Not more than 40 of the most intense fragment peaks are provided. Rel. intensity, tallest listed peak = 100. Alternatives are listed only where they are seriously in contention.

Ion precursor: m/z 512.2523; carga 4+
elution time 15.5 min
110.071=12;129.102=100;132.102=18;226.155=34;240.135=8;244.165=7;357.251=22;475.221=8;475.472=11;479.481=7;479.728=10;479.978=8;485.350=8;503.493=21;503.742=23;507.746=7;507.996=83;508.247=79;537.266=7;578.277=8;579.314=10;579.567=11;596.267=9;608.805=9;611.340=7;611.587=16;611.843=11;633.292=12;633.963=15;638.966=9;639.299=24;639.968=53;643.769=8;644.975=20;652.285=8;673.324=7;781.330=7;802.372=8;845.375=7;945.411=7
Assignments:
132.102	y1+ +I
357.251	y3+ +PK
485.350	y4+ +K
608.805	y10++
673.324	y11++ +E
802.372	y13++ +EE
639.968	y16+++ +GEK
945.411	b8+
537.266	b9++ +K
652.285	b11++ +DD
781.330	b13++ +EE
845.375	b14++ +K
596.267	b15+++ +P
638.966	b16+++ +K
643.769	b11-NH3++
507.746	p-H2O++++
507.996	p-NH3++++
508.247	p-NH3++++ M+1
Sequence: KGEKEEEDKDDEEKPKI, probability 99%
Modifications: none; Formula: C85H140N22O36; Intensity explained: 48%; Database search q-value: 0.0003; Measured neutral mass: 2044.980 Da; Order not shown by the fragments: G2-K4

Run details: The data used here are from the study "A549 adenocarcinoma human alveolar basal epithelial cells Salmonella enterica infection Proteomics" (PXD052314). The study covers Escherichia coli and Homo sapiens. Sample conditions: strain: A549; material: cells. These are peptides measured without any protease digest. Fragmentation by HCD; spectra measured on Orbitrap Exploris 480.